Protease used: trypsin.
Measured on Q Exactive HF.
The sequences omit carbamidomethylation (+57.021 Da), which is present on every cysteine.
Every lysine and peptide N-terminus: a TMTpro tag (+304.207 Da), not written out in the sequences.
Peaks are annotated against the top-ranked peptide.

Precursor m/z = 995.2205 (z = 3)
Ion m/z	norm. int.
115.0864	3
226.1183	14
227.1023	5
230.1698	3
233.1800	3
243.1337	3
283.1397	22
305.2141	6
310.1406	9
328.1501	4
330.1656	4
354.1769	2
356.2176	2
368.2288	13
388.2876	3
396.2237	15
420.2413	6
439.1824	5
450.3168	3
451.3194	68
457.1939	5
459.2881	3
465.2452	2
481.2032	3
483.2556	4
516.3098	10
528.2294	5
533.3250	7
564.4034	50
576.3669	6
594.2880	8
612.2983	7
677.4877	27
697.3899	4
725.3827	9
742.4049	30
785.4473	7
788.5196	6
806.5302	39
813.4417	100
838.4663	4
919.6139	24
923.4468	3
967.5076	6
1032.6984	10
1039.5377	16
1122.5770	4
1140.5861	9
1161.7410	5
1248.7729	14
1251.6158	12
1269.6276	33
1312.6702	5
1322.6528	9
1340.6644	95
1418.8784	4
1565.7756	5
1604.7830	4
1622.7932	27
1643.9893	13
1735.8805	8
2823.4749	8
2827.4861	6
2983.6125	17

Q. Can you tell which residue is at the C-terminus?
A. Residue: lysine (K).

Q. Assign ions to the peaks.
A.
* 451.3194 = y1
* 564.4034 = y2
* 677.4877 = y3
* 806.5302 = y4
* 919.6139 = y5
* 1032.6984 = y6
* 1161.7410 = y7
* 1248.7729 = y8
* 1418.8784 = y10
* 1643.9893 = y12
* 459.2881 = b2
* 516.3098 = b3
* 742.4049 = b5
* 813.4417 = b6
* 1039.5377 = b8
* 1140.5861 = b9
* 1269.6276 = b10
* 1340.6644 = b11
* 1565.7756 = b13
* 1622.7932 = b14
* 1735.8805 = b15
* 788.5196 = y4-H2O
* 1122.5770 = b9-H2O
* 1251.6158 = b10-H2O
* 1322.6528 = b11-H2O
* 1604.7830 = b14-H2O
* 785.4473 = a6
* 1312.6702 = a11
* 226.1183 = int. PQ
* 227.1023 = int. PE
* 243.1337 = int. EL
* 283.1397 = int. PQG
* 310.1406 = int. PET-H2O
* 328.1501 = int. PET
* 330.1656 = int. ISE
* 354.1769 = int. APQG
* 356.2176 = int. ELI
* 396.2237 = int. PQGI
* 457.1939 = int. PETE
* 483.2556 = int. PQGIS
* 528.2294 = int. PETEA
* 612.2983 = int. PQGISE
* 305.2141 = tag ion

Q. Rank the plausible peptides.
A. PGGPEAPETEAPQGISELIELLK, probability 99%

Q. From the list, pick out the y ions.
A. y1, y2, y3, y4, y5, y6, y7, y8, y10 and y12.

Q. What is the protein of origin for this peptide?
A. Selenocysteine-specific elongation factor (Eefsec, A0A8I6AN39), residues 174 to 196.